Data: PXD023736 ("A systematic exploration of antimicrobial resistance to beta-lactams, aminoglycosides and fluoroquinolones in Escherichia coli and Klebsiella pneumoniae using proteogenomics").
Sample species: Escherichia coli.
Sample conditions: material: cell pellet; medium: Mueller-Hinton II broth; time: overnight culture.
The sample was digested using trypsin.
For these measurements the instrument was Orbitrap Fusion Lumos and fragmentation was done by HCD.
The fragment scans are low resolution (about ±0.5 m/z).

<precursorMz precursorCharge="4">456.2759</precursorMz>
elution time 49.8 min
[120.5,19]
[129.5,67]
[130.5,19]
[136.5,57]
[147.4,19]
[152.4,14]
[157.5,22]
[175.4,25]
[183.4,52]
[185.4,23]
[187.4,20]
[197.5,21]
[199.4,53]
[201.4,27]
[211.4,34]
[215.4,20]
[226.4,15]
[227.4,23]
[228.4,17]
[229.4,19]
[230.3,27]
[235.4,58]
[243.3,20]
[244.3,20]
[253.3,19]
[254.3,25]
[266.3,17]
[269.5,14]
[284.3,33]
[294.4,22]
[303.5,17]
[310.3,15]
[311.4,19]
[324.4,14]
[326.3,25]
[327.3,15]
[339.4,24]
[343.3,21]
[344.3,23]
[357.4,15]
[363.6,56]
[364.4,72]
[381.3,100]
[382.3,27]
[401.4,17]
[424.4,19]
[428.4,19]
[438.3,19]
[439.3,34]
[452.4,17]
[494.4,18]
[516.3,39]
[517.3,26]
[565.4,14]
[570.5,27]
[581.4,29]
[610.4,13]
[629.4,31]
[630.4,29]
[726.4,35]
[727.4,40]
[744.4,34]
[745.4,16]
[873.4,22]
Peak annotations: 284.3: y2 +HK | 381.3: y3 +P | 494.4: y4 +L | 581.4: y5 +S | 744.4: y6 +Y | 873.4: y7 +E | 363.6: y9+++ +TL | 629.4: y11++ +LG | 452.4: b4 | 565.4: b5 +L | 266.3: y2-H2O | 382.3: y3 M+1 | 745.4: y6 M+1
Best candidate: LIKPLLGTLEYSLPHK
Estimated probability: 0.99
Precursor mass error: -1.0 ppm; Matched intensity: 23%; Bond coverage: 9 of 15; Species: Escherichia coli; Residues the ladder does not order: L1-P4, L6-G7, T8-L9, H15-K16